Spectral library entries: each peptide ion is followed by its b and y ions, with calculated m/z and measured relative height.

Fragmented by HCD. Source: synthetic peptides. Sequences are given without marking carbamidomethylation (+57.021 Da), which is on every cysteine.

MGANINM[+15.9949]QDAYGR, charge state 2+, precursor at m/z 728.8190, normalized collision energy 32
175.12	100	y1
189.07	380	b2
232.14	360	y2
260.11	290	b3
374.15	430	b4
395.20	230	y3
428.68	30	y7²⁺
466.24	390	y4
485.71	60	y8²⁺
487.23	170	b5
542.25	30	y9²⁺
581.27	300	y5
599.27	20	y10²⁺
601.28	30	b6
709.33	400	y6
856.36	350	y7
970.40	999	y8
1083.49	210	y9
1197.53	140	y10
1325.59	70	y12

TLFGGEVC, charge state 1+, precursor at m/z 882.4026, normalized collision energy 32
179.05	999	y1
215.14	669	b2
278.12	989	y2
362.21	120	b3
419.23	80	b4
521.20	100	y5
605.29	410	b6
668.27	260	y6
704.36	130	b7

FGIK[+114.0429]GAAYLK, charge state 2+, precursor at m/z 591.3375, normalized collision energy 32
147.11	390	y1
205.10	170	b2
260.20	280	y2
318.18	60	b3
423.26	140	y3
432.75	230	y7²⁺
489.29	330	y8²⁺
494.30	120	y4
517.80	170	y9²⁺
560.32	150	b4
565.33	90	y5
617.34	40	b5
622.36	999	y6
688.38	50	b6
759.41	170	b7
864.49	699	y7
922.48	220	b8
977.58	110	y8
1034.60	230	y9
1035.56	150	b9

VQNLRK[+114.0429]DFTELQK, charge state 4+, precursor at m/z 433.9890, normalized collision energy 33
147.11	999	y1
228.13	460	b2
275.17	450	y2
388.26	689	y3
449.23	90	b10³⁺
517.30	789	y4
618.35	669	y5
639.84	210	y9²⁺
696.39	310	y10²⁺
753.41	180	y11²⁺
765.41	250	y6

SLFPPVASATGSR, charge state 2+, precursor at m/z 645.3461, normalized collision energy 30
201.12	80	b2
348.19	20	b3
423.23	100	y9²⁺
471.75	999	y10²⁺
545.29	30	y11²⁺
578.29	30	y6
649.33	60	y7
748.39	20	y8
845.45	190	y9
942.50	240	y10
1089.57	20	y11

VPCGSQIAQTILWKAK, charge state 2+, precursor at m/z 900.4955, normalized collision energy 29
147.11	91	y1
197.13	136	b2
218.15	91	y2
346.24	182	y3
357.16	91	b3
532.32	182	y4
629.27	91	b6
645.41	136	y5
742.36	91	b7
802.43	136	y14²⁺
813.39	91	b8
827.44	136	b15²⁺
850.96	999	y15²⁺
859.54	45	y7
941.45	45	b9
987.60	91	y8
1058.64	318	y9
1171.72	136	y10
1268.67	91	b12
1443.83	136	y13
1603.86	136	y14

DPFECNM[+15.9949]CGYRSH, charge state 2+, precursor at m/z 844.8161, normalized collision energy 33
156.08	999	y1
213.09	589	b2
243.11	230	y2
360.16	529	b3
399.21	390	y3
489.20	300	b4
562.27	90	y4
600.72	90	y9²⁺
619.29	330	y5
665.24	100	y10²⁺
779.33	450	y6
787.30	340	y12²⁺
926.36	160	y7
1040.40	190	y8
1200.43	160	y9

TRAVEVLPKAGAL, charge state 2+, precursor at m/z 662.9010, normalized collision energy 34
132.10	40	y1
203.14	50	y2
258.16	30	b2
260.16	20	y3
328.69	20	b6²⁺
329.19	20	b3
331.20	20	y4
385.23	20	b7²⁺
428.26	30	b4
459.29	50	y5
533.32	220	b10²⁺
556.35	250	y6
557.30	190	b5
561.84	150	b11²⁺
597.35	30	b12²⁺
656.37	360	b6
669.43	30	y7
769.46	999	b7
866.51	10	b8
994.60	80	b9

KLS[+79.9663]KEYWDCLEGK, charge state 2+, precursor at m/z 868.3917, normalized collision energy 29
147.11	160	y1
204.13	759	y2
242.19	609	b2
333.18	390	y3
446.26	190	y4
537.28	150	b4
606.29	999	y5
666.32	130	b5
721.32	480	y6
747.80	240	y11²⁺
766.83	220	b11²⁺
907.40	480	y7
1015.46	140	b7
1070.46	709	y8
1130.49	390	b8
1199.50	549	y9
1327.60	410	y10
1532.65	150	b11

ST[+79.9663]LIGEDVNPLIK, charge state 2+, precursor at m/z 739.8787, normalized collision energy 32
147.11	80	y1
260.20	70	y2
269.05	50	b2
382.14	70	b3
470.33	270	y4
549.31	20	y10²⁺
584.38	100	y5
683.45	90	y6
798.47	160	y7
927.51	120	y8
984.54	999	y9
1097.62	380	y10
1210.70	30	y11

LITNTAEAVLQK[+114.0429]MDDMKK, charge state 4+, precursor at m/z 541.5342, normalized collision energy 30
147.11	190	y1
227.18	240	b2
275.21	80	y2
328.22	40	b3
406.25	120	y3
417.55	30	y9³⁺
442.27	70	b4
450.57	40	y10³⁺
505.24	110	y7²⁺
521.28	130	y4
543.31	420	b5
569.27	240	y8²⁺
614.35	70	b6
625.82	899	y9²⁺
636.30	110	y5
675.35	470	y10²⁺
710.87	679	y11²⁺
743.39	80	b7
775.39	999	y12²⁺
810.91	170	y13²⁺
814.43	60	b8
861.43	190	y14²⁺
918.45	80	y15²⁺
1009.48	270	y7
1137.54	110	y8
1250.62	90	y9

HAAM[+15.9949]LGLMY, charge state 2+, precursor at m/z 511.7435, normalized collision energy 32
182.08	839	y1
209.10	180	b2
214.09	30	b4²⁺
270.63	120	b5²⁺
280.14	90	b3
299.14	390	b6²⁺
313.12	310	y2
355.69	10	b7²⁺
427.18	220	b4
540.26	80	b5
597.28	749	b6
710.37	999	b7
841.41	190	b8

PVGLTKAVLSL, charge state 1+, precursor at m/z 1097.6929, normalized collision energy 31
197.13	100	b2
254.15	260	b3
367.23	240	b4
468.28	270	b5
596.38	420	b6
630.42	180	y6
667.41	859	b7
766.48	999	b8
879.57	659	b9
966.60	280	b10